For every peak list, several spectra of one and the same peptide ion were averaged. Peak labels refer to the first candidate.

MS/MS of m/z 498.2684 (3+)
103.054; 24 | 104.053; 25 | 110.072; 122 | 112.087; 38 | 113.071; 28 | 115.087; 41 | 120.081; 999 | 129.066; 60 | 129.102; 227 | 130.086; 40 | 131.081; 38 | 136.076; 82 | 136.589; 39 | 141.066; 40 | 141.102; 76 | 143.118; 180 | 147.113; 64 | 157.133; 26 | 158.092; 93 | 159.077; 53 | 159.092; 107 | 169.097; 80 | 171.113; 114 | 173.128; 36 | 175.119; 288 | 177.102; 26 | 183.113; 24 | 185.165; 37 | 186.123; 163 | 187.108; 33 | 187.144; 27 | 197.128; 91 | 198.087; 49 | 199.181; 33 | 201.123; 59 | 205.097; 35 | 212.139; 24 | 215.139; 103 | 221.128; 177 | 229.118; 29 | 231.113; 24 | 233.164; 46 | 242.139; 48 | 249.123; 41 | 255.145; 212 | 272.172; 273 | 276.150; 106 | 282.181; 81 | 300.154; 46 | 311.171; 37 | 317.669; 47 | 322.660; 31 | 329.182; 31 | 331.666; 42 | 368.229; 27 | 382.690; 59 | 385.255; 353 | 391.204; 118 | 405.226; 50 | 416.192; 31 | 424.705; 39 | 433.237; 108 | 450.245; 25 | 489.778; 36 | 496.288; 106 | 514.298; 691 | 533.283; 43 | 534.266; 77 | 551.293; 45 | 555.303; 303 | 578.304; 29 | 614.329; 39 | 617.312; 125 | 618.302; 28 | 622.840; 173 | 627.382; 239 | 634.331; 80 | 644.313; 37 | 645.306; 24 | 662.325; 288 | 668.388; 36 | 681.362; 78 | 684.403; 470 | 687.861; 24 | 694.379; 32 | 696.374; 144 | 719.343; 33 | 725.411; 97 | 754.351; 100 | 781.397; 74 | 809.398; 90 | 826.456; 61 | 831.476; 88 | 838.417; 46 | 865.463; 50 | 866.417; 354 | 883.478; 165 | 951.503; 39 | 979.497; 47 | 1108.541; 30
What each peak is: 175.119 y1+, 272.172 y2+, 136.589 y2++, 385.255 y3+, 514.298 y4+, 627.382 y5+, 684.403 y6+, 831.476 y7+, 622.840 y10++, 696.374 y11++, 249.123 b2+, 405.226 b3+, 534.266 b4+, 662.325 b5+, 331.666 b5++, 809.398 b6+, 866.417 b7+, 979.497 b8+, 1108.541 b9+, 158.092 y1-NH3+, 255.145 y2-NH3+, 368.229 y3-NH3+, 496.288 y4-H2O+, 614.329 y10-NH3++, 687.861 y11-NH3++, 231.113 b2-H2O+, 644.313 b5-H2O+, 322.660 b5-H2O++, 424.705 b7-H2O++, 221.128 a2+, 634.331 a5+, 781.397 a6+, 838.417 a7+, 951.503 a8+, 143.118 int GL-CO, 171.113 int GL, 177.102 int FG-CO, 205.097 int FG, 300.154 int GLE, 112.087 immonium R-NH3, 120.081 immonium F, 645.306 b5-H2O+ M+1
Putative IDs:
1) TFREQFGLELPR	very high, 99%
Modified residues: none | Chemical formula: C68H105N19O19 | Matched intensity: 62% | Backbone bonds with an ion: 11 of 11 | From protein: Murein DD-endopeptidase MepS/Murein LD-carboxypeptidase (mepS, P0AFV4) | Location: 101-112 | Species: Escherichia coli | Order not shown by the fragments: none

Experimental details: The material is from Escherichia coli. MS2 fragmentation method: HCD.